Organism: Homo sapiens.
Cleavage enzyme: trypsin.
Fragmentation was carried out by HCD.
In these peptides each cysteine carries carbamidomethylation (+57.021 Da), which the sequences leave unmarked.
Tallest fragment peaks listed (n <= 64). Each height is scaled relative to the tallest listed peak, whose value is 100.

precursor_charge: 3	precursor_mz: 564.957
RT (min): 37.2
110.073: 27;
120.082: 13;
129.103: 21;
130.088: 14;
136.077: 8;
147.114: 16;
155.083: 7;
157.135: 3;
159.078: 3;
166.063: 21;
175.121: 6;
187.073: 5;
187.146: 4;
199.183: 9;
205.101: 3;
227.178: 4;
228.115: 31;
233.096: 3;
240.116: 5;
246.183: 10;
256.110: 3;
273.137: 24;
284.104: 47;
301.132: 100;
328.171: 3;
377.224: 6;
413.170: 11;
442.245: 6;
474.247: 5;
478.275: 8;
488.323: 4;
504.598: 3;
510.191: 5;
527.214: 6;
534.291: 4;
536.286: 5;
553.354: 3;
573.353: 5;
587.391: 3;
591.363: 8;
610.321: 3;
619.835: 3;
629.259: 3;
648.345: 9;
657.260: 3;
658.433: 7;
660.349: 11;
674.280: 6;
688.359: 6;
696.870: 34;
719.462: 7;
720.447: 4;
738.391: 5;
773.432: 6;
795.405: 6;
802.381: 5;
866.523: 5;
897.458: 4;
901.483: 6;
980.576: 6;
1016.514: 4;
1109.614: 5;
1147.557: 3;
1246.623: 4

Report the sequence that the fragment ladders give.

Precursor m/z = 564.957, charge = 3+, neutral mass = 1691.849 Da.

y series (read from the C-terminus; start 19.018, water plus a proton):
y1 147.114: +128.096 = K
y2 246.183: +99.069 = V
y3 377.224: +131.041 = M
y4 478.275: +101.051 = T
y5 591.363: +113.088 = L/I
y6 719.462: +128.099 = K
y7 866.523: +147.061 = F
y8 980.576: +114.053 = N
y9 1109.614: +129.038 = E
From the final y ion to the whole peptide (MH+): 583.24 = an unread stretch

Partial sequence: [583.24]ENFKLTMVK. Mass does not tell L from I, so L stands for either.

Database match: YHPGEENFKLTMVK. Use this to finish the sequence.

YHPGE weighs 583.239, for the gap of 583.24.
The peptide's calculated mass is 1691.834 Da.

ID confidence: near certain, 99%
Peak identities: 147.11 y1+; 246.18 y2+; 377.22 y3+; 478.28 y4+; 591.36 y5+; 719.46 y6+; 866.52 y7+; 980.58 y8+; 1109.61 y9+; 619.84 y10++; 648.35 y11++; 696.87 y12++; 301.13 b2+; 129.10 y1-H2O+; 130.09 y1-NH3+; 573.35 y5-H2O+; 688.36 y12-NH3++; 273.14 a2+; 155.08 int. PG; 159.08 int. GE-CO; 187.07 int. GE; 205.10 int. TM-CO; 233.10 int. TM; 413.17 int. PGEE; 527.21 int. PGEEN; 110.07 immonium H; 120.08 immonium F; 136.08 immonium Y